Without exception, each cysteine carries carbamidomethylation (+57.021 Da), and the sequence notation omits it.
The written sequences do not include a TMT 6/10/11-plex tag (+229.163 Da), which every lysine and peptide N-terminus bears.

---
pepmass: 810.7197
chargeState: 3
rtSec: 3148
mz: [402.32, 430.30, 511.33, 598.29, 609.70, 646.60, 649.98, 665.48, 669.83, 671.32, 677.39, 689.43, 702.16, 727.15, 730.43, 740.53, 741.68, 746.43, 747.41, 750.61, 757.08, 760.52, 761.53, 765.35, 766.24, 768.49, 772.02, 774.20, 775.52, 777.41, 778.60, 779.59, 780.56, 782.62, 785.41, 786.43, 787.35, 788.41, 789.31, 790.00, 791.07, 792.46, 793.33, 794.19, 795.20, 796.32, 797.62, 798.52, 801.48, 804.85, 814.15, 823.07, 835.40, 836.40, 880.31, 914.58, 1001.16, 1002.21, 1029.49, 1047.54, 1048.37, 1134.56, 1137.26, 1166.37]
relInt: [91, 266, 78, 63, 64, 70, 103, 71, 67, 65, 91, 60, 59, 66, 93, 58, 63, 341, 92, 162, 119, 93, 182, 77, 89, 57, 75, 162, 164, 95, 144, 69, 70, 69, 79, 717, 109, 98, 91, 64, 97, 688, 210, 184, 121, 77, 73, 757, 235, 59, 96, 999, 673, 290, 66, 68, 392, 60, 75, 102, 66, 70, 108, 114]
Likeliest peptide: AEPGSN[+0.9840]GAGGQARPDGTPSSGSSR
Chance of being right: 0.98
Calculated monoisotopic mass: 2429.1370 Da
Mass error: +0.1 ppm
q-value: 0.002
Protein match: Anoctamin-8 (ANO8, Q9HCE9)
Protein positions: 1062-1085
Taxon: Homo sapiens
Peak labels: 402.32 [a2]; 430.30 [b2]; 671.32 [b5]; 677.39 [y7]; 730.43 [y15++]; 768.49 [b6-H2O]; 785.41 [y17-H2O++]; 786.43 [b6]; 787.35 [b6 M+1]; 798.52 [b15++]; 814.15 [y18-H2O++]; 823.07 [y18++]; 835.40 [y9]; 836.40 [y9 M+1]; 914.58 [b8]; 1001.16 [y22++]; 1029.49 [y11-H2O]; 1047.54 [y11]; 1048.37 [y11 M+1]

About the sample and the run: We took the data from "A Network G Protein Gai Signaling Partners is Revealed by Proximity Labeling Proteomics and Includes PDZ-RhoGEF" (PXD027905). Organism of origin: Homo sapiens. The study used BioID2 proximity labeling in intact cells to find proteins that selectively interact with the GTP-bound (active) form of Gαi1. Biotinylated proteins from cells expressing BioID2-tagged Gαi1 constructs, including a constitutively active mutant, were compared by TMT 10-plex quantitative proteomics. All conditions are multiplexed in one pooled, fractionated sample. Enzymatic digestion was performed using trypsin. The measurements used Orbitrap Fusion as the mass spectrometer and CID for fragmentation. Fragment masses are of low resolution, good to about 0.5 m/z.